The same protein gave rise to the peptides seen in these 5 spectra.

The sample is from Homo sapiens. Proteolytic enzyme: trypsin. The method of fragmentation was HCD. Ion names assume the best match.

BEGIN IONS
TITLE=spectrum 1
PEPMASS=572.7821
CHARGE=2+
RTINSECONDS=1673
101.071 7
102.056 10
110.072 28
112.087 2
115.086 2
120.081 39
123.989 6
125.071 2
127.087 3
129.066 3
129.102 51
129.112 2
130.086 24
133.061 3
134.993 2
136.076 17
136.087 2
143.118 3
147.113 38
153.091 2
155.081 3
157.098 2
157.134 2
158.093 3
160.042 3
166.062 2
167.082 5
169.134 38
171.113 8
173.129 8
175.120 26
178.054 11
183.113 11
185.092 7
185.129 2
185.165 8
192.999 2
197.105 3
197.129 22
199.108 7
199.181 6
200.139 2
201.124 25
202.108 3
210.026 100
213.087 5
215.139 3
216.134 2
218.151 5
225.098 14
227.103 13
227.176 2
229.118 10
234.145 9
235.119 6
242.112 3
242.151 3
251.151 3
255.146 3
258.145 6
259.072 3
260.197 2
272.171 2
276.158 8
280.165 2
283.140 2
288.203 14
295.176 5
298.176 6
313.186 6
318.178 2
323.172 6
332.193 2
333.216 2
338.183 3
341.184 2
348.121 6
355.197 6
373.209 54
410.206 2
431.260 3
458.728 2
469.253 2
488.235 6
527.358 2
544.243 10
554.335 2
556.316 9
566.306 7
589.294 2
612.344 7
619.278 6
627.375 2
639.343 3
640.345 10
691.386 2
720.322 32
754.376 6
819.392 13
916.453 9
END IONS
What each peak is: 147.113 y1, 276.158 y2, 373.209 y3, 488.235 y4, 619.278 y5, 720.322 y6, 819.392 y7, 410.206 y7^2, 916.453 y8, 458.728 y8^2, 229.118 b2, 129.102 y1-H2O, 130.086 y1-NH3, 258.145 y2-H2O, 355.197 y3-H2O, 201.124 a2, 298.176 a3, 348.121 internal-TMD, 544.243 internal-PVTMD, 102.056 immonium E
Proposed peptides: {"IDPVTMDPEK": 0.99}

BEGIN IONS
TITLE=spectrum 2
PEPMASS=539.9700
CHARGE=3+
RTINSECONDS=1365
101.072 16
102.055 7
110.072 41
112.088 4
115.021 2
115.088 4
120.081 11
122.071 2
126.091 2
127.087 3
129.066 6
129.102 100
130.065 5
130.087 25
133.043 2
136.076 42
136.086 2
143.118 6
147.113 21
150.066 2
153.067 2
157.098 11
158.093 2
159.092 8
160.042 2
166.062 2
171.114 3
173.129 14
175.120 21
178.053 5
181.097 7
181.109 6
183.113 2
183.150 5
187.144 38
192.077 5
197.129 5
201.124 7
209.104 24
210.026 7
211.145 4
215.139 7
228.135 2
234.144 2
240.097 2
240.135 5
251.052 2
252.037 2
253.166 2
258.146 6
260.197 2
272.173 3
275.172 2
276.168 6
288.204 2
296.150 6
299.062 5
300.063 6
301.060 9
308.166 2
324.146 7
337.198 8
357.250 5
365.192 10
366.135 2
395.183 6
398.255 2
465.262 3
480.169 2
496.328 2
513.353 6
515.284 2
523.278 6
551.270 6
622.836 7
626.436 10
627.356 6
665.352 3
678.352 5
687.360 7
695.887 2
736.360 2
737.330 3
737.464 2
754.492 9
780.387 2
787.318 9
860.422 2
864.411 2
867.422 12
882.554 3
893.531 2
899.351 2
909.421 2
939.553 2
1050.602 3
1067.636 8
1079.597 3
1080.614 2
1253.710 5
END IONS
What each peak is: 147.113 y1, 260.197 y2, 357.250 y3, 513.353 y4, 626.436 y5, 754.492 y6, 882.554 y7, 1067.636 y9, 1253.710 y10, 627.356 y10^2, 695.887 y11^2, 157.098 b2, 228.135 b3, 365.192 b4, 551.270 b5, 736.360 b7, 864.411 b8, 130.087 y1-NH3, 496.328 y4-NH3, 737.464 y6-NH3, 1050.602 y9-NH3, 129.102 a2, 337.198 a4, 523.278 a5, 395.183 internal-AHW, 101.072 immonium Q, 110.072 immonium H, 112.088 immonium R-NH3, 159.092 immonium W
Proposed peptides: {"GVAHWGQQQIRPIK": 0.99}

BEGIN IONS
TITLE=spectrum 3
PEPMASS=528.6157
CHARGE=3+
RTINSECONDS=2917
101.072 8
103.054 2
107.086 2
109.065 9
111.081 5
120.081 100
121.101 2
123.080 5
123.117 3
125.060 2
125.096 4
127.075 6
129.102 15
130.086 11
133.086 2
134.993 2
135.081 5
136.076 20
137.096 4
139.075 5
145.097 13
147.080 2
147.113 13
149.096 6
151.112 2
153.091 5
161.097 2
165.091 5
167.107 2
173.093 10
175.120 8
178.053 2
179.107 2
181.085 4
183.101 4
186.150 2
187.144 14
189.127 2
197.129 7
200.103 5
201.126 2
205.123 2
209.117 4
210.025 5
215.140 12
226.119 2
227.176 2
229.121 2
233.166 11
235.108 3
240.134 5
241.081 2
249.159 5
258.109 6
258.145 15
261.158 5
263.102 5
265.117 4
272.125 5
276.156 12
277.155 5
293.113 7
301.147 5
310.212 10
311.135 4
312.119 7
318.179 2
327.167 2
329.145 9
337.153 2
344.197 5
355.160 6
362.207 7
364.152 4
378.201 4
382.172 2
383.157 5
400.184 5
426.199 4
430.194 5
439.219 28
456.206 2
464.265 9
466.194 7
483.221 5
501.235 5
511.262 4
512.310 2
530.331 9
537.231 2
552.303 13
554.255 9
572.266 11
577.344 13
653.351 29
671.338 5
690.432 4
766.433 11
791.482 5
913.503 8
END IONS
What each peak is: 147.113 y1, 276.156 y2, 439.219 y3, 552.303 y4, 653.351 y5, 766.433 y6, 913.503 y7, 173.093 b2, 301.147 b3, 430.194 b4, 501.235 b5, 572.266 b6, 671.338 b7, 129.102 y1-H2O, 130.086 y1-NH3, 258.145 y2-H2O, 318.179 y5-H2O^2, 483.221 b5-H2O, 554.255 b6-H2O, 145.097 a2, 187.144 internal-LT-CO, 197.129 internal-LT-H2O, 200.103 internal-AQ, 215.140 internal-LT, 233.166 internal-FL-CO, 249.159 internal-LY-CO, 258.109 internal-QE, 261.158 internal-FL, 265.117 internal-YE-CO, 272.125 internal-EAA, 277.155 internal-LY, 293.113 internal-YE, 311.135 internal-AQE-H2O, 329.145 internal-AQE, 344.197 internal-FLT-H2O, 362.207 internal-FLT, 378.201 internal-TLY, 400.184 internal-AQEA, 101.072 immonium Q, 120.081 immonium F, 136.076 immonium Y
Proposed peptides: {"TAQEAAVFLTLYEK": 0.99}

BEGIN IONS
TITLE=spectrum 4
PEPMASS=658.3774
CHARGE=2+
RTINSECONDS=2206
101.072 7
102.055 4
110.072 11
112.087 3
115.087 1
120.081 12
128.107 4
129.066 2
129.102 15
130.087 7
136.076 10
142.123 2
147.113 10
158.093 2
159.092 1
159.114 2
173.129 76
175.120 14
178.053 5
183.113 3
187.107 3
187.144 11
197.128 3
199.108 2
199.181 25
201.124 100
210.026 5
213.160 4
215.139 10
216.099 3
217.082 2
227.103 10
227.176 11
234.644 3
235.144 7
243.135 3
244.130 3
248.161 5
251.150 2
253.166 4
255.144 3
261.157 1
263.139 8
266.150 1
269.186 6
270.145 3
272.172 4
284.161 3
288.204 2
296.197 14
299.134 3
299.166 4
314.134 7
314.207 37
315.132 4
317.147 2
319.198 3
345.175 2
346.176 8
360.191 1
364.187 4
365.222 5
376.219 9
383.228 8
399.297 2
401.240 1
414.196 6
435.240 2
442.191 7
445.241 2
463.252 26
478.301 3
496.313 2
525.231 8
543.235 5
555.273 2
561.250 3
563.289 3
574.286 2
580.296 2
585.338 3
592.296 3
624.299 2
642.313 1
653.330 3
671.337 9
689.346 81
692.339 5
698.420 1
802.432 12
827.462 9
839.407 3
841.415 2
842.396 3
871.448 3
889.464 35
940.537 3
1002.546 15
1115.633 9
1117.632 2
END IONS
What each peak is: 147.113 y1, 248.161 y2, 319.198 y3, 376.219 y4, 463.252 y5, 592.296 y6, 689.346 y7, 345.175 y7^2, 802.432 y8, 889.464 y9, 445.241 y9^2, 1002.546 y10, 1115.633 y11, 201.124 b2, 314.207 b3, 940.537 b9, 129.102 y1-H2O, 130.087 y1-NH3, 574.286 y6-H2O, 671.337 y7-H2O, 871.448 y9-H2O, 183.113 b2-H2O, 296.197 b3-H2O, 496.313 b5-H2O, 173.129 a2, 101.072 internal-GA-CO, 129.066 internal-GA, 199.108 internal-PE-CO, 199.181 internal-LI-CO, 213.160 internal-VL, 216.099 internal-SGA, 217.082 internal-ES, 227.103 internal-PE, 227.176 internal-LI, 314.134 internal-PES, 317.147 internal-SGAT, 442.191 internal-PESGA, 102.055 immonium E
Proposed peptides: {"TVLISLPESGATK": 0.99}

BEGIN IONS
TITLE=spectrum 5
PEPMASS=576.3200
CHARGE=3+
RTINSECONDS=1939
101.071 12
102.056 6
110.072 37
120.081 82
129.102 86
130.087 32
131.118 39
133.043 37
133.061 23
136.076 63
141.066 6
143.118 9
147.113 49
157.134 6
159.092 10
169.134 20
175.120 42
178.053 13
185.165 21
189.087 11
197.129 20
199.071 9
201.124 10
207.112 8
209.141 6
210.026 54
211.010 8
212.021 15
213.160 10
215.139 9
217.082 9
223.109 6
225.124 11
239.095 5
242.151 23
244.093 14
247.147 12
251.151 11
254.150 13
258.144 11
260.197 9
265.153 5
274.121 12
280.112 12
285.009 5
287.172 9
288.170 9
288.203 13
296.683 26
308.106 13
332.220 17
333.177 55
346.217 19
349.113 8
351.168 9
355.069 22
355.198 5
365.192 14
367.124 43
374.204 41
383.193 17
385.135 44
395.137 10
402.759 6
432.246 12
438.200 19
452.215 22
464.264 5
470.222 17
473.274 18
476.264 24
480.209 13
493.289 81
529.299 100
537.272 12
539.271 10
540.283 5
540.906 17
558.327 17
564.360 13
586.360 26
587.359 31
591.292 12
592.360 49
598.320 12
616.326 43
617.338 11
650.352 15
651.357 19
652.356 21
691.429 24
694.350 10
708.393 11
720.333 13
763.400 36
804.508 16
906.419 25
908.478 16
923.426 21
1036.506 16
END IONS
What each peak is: 147.113 y1, 333.177 y3, 432.246 y4, 529.299 y5, 265.153 y5^2, 616.326 y6, 763.400 y7, 923.426 y8, 1036.506 y9, 493.289 b4, 247.147 b4^2, 592.360 b5, 296.683 b5^2, 691.429 b6, 346.217 b6^2, 804.508 b7, 402.759 b7^2, 129.102 y1-H2O, 130.087 y1-NH3, 258.144 y2-H2O, 598.320 y6-H2O, 476.264 b4-NH3, 288.170 b5-NH3^2, 564.360 a5, 254.150 internal-PVG, 365.192 internal-NLH, 383.193 internal-PVGE, 395.137 internal-C[Carbamidomethyl]FS, 464.264 internal-NLHV, 102.056 immonium E, 110.072 immonium H, 120.081 immonium F, 133.043 immonium C(cam)
Proposed peptides: {"KNLHVVLC[Carbamidomethyl]FSPVGEK": 0.90}

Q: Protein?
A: Dynein axonemal heavy chain 8 (DNAH8, Q96JB1).